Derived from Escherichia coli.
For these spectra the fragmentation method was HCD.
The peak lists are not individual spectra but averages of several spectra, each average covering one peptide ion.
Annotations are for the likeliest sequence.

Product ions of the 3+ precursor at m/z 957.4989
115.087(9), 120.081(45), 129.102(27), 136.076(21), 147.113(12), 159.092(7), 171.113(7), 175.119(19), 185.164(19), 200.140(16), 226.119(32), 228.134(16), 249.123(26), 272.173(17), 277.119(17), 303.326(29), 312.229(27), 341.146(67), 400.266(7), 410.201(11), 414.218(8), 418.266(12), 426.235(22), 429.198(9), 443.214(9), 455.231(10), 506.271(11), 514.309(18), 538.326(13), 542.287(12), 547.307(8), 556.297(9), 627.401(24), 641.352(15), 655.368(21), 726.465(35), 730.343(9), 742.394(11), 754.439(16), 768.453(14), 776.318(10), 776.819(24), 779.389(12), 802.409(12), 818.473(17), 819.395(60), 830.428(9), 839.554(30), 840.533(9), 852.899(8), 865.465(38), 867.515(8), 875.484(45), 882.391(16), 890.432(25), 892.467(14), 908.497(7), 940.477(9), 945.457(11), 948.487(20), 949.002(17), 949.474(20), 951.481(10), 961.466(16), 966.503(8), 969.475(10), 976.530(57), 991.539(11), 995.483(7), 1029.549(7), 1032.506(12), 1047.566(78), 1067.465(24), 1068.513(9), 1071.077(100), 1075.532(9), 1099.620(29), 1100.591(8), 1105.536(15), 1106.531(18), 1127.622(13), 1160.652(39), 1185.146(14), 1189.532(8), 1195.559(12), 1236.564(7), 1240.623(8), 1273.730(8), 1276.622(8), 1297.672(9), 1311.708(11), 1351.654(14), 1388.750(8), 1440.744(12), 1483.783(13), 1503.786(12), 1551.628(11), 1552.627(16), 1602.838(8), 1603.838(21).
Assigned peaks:
175.119: y1 +R
272.173: y2 +P
400.266: y3 +K
514.309: y4 +N
627.401: y5 +I
726.465: y6 +V
839.554: y7 +I
1311.708: y11
1603.838: y13 +YE
802.409: y13²⁺
908.497: y15²⁺ +IV
1071.077: y18²⁺ +PLD
1127.622: y19²⁺ +I
1185.146: y20²⁺ +D
1297.672: y22²⁺ +PQ
865.465: y22³⁺
277.119: b2 +FE
730.343: b6
940.477: b8 +PL
249.123: a2
951.481: parent-H2O³⁺
341.146: PQD internal
538.326: PLDIV internal
120.081: imm F
136.076: imm Y
Proposed peptide: FEPQDIPLDIVYEDEDIIVINKPR
Estimated confidence: 99%
Molecular formula: C131H204N30O42
Calculated mass: 2869.4749 Da
Share of listed intensity explained: 32%
Residues whose order the peaks leave open: F1-E2, P3-Q4, P7-L8, I10-V11, Y12-E13, D14-I17